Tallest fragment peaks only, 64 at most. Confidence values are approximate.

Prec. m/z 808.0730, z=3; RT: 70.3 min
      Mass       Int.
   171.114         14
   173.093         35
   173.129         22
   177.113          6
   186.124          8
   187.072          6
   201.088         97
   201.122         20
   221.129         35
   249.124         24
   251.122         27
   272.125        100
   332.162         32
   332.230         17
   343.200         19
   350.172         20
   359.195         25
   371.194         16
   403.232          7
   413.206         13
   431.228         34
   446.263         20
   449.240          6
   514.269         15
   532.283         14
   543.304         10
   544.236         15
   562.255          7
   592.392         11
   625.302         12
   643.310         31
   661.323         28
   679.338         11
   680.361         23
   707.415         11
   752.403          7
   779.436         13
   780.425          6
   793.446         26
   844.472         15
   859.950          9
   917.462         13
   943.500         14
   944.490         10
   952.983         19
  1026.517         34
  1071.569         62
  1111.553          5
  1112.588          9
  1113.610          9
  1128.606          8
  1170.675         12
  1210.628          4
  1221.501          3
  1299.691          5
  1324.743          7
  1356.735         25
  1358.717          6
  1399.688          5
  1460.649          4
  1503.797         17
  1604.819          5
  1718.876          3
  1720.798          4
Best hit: AEAVFADNTFGEVNLHDFIGKK
ID confidence: 99%
PTMs: none | Formula: C110H164N28O34 | Calculated mass: 2421.1965 Da | Intensity explained: 39% | Bonds covered: 12 of 21 | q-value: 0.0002 | From protein: 2-Cys peroxiredoxin (tpx1, Q9N699) | Position in protein: 14-35 | Species: Plasmodium falciparum | Measured neutral mass: 2421.197 Da | Residues whose order the peaks leave open: A1-E2, N8-T9, G11-E12, V13-L15, D17-I19, G20-K22
Identified fragments: 173.093 a2, 201.088 b2, 272.125 b3, 332.230 y3, 343.200 a4, 371.194 b4, 707.415 y6, 752.403 y13^2+, 844.472 y7, 859.950 y15^2+, 917.462 y16^2+, 952.983 y17^2+, 1026.517 y18^2+, 1170.675 y10, 1356.735 y12, 1503.797 y13, 1718.876 y15

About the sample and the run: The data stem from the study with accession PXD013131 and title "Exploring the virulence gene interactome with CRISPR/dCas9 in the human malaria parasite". The analysed material came from Plasmodium falciparum 3D7. Experimental condition: strain: 3D7. The proteins underwent trypsin digestion. Fragmentation: HCD; instrument: Q Exactive HF-X.